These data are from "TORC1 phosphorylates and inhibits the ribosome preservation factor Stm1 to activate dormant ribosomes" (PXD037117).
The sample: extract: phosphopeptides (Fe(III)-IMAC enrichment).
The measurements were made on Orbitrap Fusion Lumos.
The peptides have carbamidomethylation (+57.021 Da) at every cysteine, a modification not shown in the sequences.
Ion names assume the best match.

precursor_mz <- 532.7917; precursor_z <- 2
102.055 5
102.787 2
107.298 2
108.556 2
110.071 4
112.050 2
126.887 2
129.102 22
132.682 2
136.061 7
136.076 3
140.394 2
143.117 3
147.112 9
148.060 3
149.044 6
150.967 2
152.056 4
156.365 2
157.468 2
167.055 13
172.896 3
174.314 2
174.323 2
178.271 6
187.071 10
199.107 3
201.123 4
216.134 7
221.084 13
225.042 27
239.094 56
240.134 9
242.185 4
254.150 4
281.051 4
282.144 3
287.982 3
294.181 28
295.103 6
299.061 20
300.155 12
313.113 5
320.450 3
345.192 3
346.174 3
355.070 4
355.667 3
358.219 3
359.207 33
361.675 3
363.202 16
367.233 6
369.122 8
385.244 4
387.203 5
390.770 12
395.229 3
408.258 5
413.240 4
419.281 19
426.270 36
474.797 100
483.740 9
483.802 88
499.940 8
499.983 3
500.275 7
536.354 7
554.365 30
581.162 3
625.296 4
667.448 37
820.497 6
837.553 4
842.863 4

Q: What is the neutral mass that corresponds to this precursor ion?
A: Applying (m/z − 1.00728) × 2 yields 1063.569 Da.

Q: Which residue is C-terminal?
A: K, lysine.

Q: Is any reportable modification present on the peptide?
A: Modified: yes (phosphorylation on S8).

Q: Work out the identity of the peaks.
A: y1 = 147.11, b2 = 187.07, b3 = 300.16, b4 = 413.24, y1-H2O = 129.10, y2-H3PO4 = 216.13, y4-H3PO4 = 426.27, y5-H3PO4 = 554.37, y6-H3PO4 = 667.45, y7-H3PO4(2+) = 390.77, y8-H3PO4 = 837.55, y8-H3PO4(2+) = 419.28, b3-H2O = 282.14, b4-H2O = 395.23, b7-H2O(2+) = 367.23, b8-H3PO4 = 820.50, a1 = 102.06, a4 = 385.24, precursor-H3PO4(2+) = 483.80

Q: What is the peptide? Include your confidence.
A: EGIIKPIS[Phospho]K
Confidence: high, 99%

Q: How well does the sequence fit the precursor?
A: We calculate m/z 532.7912, so the error is +0.9 ppm.